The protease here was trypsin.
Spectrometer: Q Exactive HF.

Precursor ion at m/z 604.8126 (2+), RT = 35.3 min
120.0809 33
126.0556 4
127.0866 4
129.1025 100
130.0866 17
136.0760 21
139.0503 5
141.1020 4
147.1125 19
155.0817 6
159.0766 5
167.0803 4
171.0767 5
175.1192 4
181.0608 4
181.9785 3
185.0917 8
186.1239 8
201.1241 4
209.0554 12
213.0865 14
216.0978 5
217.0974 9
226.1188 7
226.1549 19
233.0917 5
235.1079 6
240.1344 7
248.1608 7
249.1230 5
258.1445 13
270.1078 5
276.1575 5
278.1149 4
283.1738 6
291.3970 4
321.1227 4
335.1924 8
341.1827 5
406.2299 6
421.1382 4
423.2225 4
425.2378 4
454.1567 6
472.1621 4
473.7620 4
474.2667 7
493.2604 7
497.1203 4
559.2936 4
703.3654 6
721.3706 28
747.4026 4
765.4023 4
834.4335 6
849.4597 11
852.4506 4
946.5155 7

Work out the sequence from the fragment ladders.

Neutral mass 1207.611 Da (precursor m/z 604.8126, 2+).

Reading the y ions from the C-terminus, with water plus a proton (19.018) as the start:
y1 147.1125: +128.0947 = K
y2 248.1608: +101.0483 = T
y3 335.1924: +87.0316 = S
y4 406.2299: +71.0375 = A
y5 493.2604: +87.0305 = S
y7 721.3706: +228.1102 = maybe D + L/I, or E + V, or M + P; order not shown
y8 849.4597: +128.0891 = K
y9 946.5155: +97.0558 = P
The whole peptide (MH+) lies 262.10 above the last y ion, matching maybe D + F; order not shown

Sequence with mass gaps: (262.10 Da)PK(228.1102 Da)SASTK.

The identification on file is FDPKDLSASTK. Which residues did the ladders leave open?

Gap 262.10 -> FD (262.095)
Gap 228.1102 -> DL (228.111)
The whole peptide comes to 1207.608 Da, against 1207.611 measured.

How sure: 0.99
Peaks accounted for:
- 129.1025: y1-H2O
- 120.0809: imm. F
- 721.3706: y7
- 147.1125: y1
- 130.0866: y1-NH3
- 849.4597: y8
- 335.1924: y3
- 493.2604: y5
- 946.5155: y9
- 248.1608: y2
- 235.1079: a2
- 406.2299: y4
- 703.3654: y7-H2O
- 341.1827: int DPK
- 425.2378: y8++
- 473.7620: y9++